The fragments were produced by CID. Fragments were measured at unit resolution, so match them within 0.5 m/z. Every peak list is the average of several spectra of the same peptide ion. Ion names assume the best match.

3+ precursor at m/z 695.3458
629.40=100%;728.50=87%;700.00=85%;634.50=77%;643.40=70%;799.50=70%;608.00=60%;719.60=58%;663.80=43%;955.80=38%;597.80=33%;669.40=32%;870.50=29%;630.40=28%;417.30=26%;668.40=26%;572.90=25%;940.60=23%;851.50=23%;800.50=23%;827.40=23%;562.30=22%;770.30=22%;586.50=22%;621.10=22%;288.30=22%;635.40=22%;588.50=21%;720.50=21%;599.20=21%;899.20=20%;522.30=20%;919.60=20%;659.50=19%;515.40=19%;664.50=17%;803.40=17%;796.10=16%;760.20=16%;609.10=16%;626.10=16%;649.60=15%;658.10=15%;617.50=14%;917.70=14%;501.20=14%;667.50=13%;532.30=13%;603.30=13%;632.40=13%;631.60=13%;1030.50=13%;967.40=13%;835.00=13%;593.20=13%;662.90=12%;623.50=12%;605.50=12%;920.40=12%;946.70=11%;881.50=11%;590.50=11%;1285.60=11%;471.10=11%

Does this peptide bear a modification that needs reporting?
Yes, the peptide is modified: carbamidomethylation on C11.

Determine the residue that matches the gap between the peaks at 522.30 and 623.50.
The gap equals 101.20 and corresponds to threonine (T), which has a residue mass of 101.05.

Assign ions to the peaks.
y5 at 629.40, b14²⁺ at 728.50, b13²⁺ at 700.00, b12-H2O²⁺ at 634.50, b12²⁺ at 643.40, y7 at 799.50, b11²⁺ at 608.00, b14-H2O²⁺ at 719.60, b18²⁺ at 955.80, y6-NH3 at 669.40, y8 at 870.50, y5+i at 630.40, y3 at 417.30, y6-H2O at 668.40, y10²⁺ at 572.90, b9 at 940.60, y7+i at 800.50, b8 at 827.40, y2 at 288.30, b17²⁺ at 899.20, b5 at 522.30, y12²⁺ at 658.10, y4 at 532.30, y9 at 1030.50, b6 at 623.50, b18-H2O²⁺ at 946.70, b12 at 1285.60, b9²⁺ at 471.10

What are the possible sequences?
1. HAEALTFGLNC(cam)ALGPDELR, confident, 99%

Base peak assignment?
The peak at m/z 629.40 comes from y5, that is, the last 5 residues (PDELR), charge 1+.

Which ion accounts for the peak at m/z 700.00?
Identity of m/z 700.00: b13²⁺ - the first 13 residues (HAEALTFGLNCAL), charge 2+.

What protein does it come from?
Methionine synthase (metH, P13009), residues 237 to 255.

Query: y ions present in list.
y2, y3, y4, y5, y7, y8, y9, y10 and y12.